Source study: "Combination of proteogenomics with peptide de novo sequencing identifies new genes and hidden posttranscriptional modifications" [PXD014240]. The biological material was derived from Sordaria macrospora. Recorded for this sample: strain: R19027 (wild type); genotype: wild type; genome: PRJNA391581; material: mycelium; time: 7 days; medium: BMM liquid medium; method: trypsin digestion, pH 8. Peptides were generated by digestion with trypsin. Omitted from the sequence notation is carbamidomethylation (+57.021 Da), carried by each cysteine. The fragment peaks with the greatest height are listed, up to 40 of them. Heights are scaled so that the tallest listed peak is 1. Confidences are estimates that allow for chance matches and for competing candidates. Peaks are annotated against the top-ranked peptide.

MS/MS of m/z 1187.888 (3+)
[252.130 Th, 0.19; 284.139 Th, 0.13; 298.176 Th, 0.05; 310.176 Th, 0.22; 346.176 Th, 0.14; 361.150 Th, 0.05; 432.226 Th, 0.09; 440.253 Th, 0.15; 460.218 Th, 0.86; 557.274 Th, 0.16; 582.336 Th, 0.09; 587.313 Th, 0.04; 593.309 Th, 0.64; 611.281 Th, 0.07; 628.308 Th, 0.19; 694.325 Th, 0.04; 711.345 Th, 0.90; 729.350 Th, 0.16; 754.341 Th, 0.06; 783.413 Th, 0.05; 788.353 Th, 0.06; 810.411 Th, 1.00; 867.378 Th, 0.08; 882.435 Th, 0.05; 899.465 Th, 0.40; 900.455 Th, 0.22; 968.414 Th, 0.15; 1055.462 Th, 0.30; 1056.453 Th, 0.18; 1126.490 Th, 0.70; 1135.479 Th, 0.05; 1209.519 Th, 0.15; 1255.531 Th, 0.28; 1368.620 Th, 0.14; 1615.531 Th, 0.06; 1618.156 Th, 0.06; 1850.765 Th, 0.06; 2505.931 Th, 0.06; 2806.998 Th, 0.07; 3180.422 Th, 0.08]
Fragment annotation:
| m/z | ion |
|---|---|
| 810.411 | b8-H2O |
| 711.345 | b7-H2O |
| 460.218 | b4 |
| 1126.490 | y9 |
| 593.309 | y4 |
| 899.465 | b9 |
| 1055.462 | y8 |
| 1255.531 | y10 |
| 310.176 | y2 |
| 628.308 | b6 |
| 729.350 | b7 |
| 557.274 | b5 |
| 440.253 | internal PATVA |
| 968.414 | y7 |
| 1368.620 | y11 |
| 346.176 | b3 |
| 284.139 | internal PW |
| 432.226 | a4 |
| 867.378 | y6 |
| 611.281 | b6-NH3 |
| 882.435 | b9-NH3 |
| 298.176 | internal PIS |
Rank 1: (+26)-VGYNPATVAFVPISGFNGDNM(ox)LEASTNCPWYK 40%
Measured neutral mass: 3560.642 Da